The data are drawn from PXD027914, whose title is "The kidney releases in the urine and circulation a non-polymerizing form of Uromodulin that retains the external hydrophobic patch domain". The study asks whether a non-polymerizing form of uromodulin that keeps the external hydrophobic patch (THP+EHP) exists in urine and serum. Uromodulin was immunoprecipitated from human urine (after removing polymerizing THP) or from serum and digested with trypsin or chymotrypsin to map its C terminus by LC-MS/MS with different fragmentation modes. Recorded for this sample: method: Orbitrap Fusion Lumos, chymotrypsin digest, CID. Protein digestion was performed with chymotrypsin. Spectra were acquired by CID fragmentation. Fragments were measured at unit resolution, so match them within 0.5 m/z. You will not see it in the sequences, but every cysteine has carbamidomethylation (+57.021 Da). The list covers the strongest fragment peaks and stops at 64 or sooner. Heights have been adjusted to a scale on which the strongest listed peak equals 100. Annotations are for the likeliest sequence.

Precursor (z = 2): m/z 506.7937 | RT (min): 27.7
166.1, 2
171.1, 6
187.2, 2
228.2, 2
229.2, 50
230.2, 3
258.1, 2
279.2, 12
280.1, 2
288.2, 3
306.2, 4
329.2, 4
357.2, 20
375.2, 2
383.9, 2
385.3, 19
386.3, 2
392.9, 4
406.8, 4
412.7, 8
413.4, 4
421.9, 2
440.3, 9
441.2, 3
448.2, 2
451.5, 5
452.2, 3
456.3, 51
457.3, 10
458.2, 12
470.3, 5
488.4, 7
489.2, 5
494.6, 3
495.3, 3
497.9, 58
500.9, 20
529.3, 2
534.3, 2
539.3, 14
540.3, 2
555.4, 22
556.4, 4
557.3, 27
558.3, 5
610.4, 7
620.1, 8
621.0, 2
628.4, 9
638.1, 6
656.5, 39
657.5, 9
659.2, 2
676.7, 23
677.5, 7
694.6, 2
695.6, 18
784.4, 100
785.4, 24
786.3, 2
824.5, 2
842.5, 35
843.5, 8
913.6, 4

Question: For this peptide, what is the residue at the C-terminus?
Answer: Leucine or isoleucine, L/I.

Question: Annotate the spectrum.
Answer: y2 = 229.2 | y3 = 385.3 | y4 = 456.3 | y5 = 555.4 | y6 = 656.5 | y7 = 785.4 | y8 = 842.5 | y9 = 913.6 | b2 = 171.1 | b3 = 228.2 | b4 = 357.2 | b5 = 458.2 | b6 = 557.3 | b7 = 628.4 | b8 = 784.4 | y8-18 = 824.5 | y8-18(2+) = 412.7 | b5-18 = 440.3 | b6-18 = 539.3 | b7-18 = 610.4 | a4 = 329.2 | a6 = 529.3 | p-18(2+) = 497.9 | y3+i = 386.3 | b5-18+i = 441.2 | y4+i = 457.3 | b6-18+i = 540.3 | y5+i = 556.4 | b6+i = 558.3 | y6+i = 657.5 | y7+i = 786.3 | y8+i = 843.5

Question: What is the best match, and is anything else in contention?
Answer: VAGETVARPL
Certainty: 0.99

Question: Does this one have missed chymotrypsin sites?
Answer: None.

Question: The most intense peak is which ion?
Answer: m/z 784.4 is identified as b8, representing the first 8 residues (VAGETVAR), charge 1+.